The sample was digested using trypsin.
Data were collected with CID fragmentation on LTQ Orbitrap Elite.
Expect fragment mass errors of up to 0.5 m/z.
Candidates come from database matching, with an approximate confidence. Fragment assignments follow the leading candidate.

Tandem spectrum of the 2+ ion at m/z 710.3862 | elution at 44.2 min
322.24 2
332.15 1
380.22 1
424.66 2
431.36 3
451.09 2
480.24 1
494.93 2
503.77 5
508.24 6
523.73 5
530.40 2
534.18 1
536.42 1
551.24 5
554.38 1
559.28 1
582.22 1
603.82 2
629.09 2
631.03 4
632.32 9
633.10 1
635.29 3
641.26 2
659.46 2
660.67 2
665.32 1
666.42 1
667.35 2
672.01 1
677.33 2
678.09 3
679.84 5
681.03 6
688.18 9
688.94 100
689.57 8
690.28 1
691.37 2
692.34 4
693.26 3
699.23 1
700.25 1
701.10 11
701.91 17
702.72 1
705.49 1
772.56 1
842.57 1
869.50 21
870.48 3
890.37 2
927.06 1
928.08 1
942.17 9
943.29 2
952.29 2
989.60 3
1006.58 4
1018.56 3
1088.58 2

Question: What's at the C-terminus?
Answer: The residue is lysine (K).

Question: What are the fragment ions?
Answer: 431.36: y4, 659.46: y6, 869.50: y8, 1006.58: y9, 503.77: y9²⁺, 632.32: y12²⁺, 551.24: b5, 1088.58: b10, 701.10: p-H2O²⁺, 870.48: y8 M+1

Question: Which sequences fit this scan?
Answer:
- (carb)-LGAEHPIEVVGQK (high)